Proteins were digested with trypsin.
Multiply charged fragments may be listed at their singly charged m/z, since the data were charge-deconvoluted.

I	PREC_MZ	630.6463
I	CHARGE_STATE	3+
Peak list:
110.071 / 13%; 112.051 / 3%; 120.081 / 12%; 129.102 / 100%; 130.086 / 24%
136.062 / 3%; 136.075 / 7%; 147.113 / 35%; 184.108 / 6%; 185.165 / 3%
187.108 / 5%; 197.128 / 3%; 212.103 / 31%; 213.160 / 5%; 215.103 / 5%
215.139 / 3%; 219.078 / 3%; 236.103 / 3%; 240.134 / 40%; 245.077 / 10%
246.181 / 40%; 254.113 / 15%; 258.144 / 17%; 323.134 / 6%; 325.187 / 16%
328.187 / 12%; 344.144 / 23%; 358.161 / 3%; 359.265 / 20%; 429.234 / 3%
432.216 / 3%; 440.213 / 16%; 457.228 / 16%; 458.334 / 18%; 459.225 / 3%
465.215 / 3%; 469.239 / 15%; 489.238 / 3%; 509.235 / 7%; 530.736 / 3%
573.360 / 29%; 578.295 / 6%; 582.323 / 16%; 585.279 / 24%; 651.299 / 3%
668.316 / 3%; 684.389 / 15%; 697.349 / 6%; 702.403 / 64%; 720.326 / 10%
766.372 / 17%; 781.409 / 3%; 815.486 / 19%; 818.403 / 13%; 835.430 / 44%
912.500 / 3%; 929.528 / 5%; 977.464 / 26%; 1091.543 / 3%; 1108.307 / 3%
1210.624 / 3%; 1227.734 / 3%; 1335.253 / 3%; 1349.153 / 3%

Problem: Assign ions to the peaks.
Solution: 147.113: y(1) +K; 246.181: y(2) +V; 359.265: y(3) +I; 458.334: y(4) +V; 573.360: y(5) +D; 702.403: y(6) +E; 815.486: y(7) +I; 929.528: y(8) +N; 258.144: b(2) +KE; 469.239: b(4) +PN; 582.323: b(5) +L; 697.349: b(6) +D; 129.102: y(1)-H2O; 130.086: y(1)-NH3; 684.389: y(6)-H2O; 912.500: y(8)-NH3; 1210.624: y(11)-H3PO4; 240.134: b(2)-H2O; 766.372: b(7)-H3PO4; 432.216: b(8)-H3PO4++; 977.464: b(9)-H3PO4; 489.238: b(9)-H3PO4++; 184.108: PN-CO internal; 185.165: VI-CO internal; 187.108: DV-CO internal; 212.103: PN internal; 213.160: VI internal; 215.103: DV internal; 245.077: ED internal; 325.187: PNL internal; 328.187: DVI internal; 344.144: EDV internal; 358.161: IED internal; 440.213: PNLD internal; 457.228: IEDV internal; 668.316: PNIEDV internal

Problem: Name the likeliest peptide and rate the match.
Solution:
- KEPNLDS(ph)PNIEDVIVK - 99%

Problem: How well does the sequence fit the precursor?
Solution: The theoretical m/z is 630.6467, which gives an error of -0.7 ppm.

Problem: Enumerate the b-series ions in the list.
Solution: b2, b4, b5 and b6.

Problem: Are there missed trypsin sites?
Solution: The sequence shows 1: after K1.

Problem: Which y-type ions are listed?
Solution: y1, y2, y3, y4, y5, y6, y7 and y8.